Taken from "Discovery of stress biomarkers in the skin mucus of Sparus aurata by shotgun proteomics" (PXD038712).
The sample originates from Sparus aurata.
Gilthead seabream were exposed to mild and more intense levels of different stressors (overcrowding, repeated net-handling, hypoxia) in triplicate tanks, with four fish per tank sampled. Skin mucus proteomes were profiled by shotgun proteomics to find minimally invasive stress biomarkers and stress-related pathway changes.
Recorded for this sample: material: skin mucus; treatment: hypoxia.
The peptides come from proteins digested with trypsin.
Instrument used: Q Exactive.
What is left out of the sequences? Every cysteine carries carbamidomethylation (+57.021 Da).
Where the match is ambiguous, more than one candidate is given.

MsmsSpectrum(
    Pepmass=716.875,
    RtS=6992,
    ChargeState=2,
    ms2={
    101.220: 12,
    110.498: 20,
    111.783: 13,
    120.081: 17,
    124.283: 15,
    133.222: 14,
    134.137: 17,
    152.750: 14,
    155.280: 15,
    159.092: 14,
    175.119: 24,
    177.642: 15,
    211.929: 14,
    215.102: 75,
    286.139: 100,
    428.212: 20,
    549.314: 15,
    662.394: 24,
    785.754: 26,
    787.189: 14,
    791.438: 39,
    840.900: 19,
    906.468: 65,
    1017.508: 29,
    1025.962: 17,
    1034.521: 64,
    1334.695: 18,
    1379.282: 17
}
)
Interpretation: VDALQDEINFLR
ID confidence: high, 99%
Modified residues: none
Monoisotopic mass: 1431.7358 Da
Explained intensity: 63%
Bonds covered: 8 of 11
Precursor neutral mass: 1431.735 Da
Stretches of unproven order: V1-D2, N9-L11
Annotated peaks: 120.081 -> Imm-F, 175.119 -> y1, 215.102 -> b2, 286.139 -> b3, 428.212 -> int. DALQ, 549.314 -> y4, 662.394 -> y5, 791.438 -> y6, 906.468 -> y7, 1017.508 -> y8-NH3, 1034.521 -> y8